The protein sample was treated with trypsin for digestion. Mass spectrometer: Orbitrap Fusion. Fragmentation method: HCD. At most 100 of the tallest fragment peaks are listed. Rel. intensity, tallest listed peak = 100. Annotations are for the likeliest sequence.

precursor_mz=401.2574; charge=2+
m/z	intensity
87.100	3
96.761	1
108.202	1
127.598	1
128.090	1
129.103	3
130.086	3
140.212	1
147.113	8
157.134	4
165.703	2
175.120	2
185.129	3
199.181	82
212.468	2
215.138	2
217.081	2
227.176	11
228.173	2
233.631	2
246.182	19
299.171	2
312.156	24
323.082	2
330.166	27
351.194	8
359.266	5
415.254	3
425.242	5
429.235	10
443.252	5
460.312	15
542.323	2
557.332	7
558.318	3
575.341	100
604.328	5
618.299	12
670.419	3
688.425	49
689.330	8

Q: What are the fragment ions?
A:
147.113  y1+
246.182  y2+
359.266  y3+
460.312  y4+
575.341  y5+
688.425  y6+
227.176  b2+
443.252  b4+
129.103  y1-H2O+
130.086  y1-NH3+
228.173  y2-H2O+
557.332  y5-H2O+
558.318  y5-NH3+
670.419  y6-H2O+
425.242  b4-H2O+
199.181  a2+
415.254  a4+
215.138  int(TL)
217.081  int(DT)
312.156  int(IDT-H2O)
330.166  int(IDT)
429.235  int(DTLV)

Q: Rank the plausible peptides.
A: LIDTLVK, 0.99

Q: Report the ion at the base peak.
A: m/z 575.341: y5+, the last 5 residues (DTLVK), charge 1+.